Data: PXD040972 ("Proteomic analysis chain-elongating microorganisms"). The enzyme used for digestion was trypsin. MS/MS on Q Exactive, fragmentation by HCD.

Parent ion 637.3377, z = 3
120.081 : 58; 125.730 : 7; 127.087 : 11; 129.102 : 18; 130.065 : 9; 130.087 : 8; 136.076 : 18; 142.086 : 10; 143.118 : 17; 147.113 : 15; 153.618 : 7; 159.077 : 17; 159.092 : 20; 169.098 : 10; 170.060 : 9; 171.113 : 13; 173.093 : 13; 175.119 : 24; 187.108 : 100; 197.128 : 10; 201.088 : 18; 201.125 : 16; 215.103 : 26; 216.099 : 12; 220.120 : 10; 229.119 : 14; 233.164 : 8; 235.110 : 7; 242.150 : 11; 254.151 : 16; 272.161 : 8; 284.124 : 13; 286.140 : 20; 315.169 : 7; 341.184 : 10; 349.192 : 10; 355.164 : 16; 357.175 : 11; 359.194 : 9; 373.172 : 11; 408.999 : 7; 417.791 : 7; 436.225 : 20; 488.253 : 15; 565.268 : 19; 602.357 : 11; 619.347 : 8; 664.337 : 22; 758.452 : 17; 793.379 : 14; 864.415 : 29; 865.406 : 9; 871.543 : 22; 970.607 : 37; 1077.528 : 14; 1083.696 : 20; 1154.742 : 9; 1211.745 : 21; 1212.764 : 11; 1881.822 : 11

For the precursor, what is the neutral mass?
M = (m/z − 1.00728) × 3 = 1908.991 Da.

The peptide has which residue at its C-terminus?
Lysine, symbol K.

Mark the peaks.
147.113 = y1, 349.192 = y3, 436.225 = y4, 565.268 = y5, 664.337 = y6, 793.379 = y7, 864.415 = y8, 1077.528 = y11, 235.110 = b2, 619.347 = b6, 129.102 = y1-H2O, 130.087 = y1-NH3, 488.253 = b5-H2O, 216.099 = int(TGG), 254.151 = int(GTL-H2O), 272.161 = int(GTL), 315.169 = int(TGGV), 357.175 = int(GVAE), 359.194 = int(SGTL), 120.081 = imm F

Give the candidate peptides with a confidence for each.
FSGTLIITGGVAEVESAMK
Assignment confidence: secure
Competing matches: none in contention

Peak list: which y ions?
y1, y3, y4, y5, y6, y7, y8 and y11.

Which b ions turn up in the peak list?
b2 and b6.

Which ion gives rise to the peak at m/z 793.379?
The peak at m/z 793.379 comes from y7, that is, the last 7 residues (EVESAMK), charge 1+.

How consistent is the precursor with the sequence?
Expected m/z 637.3362; deviation +2.4 ppm.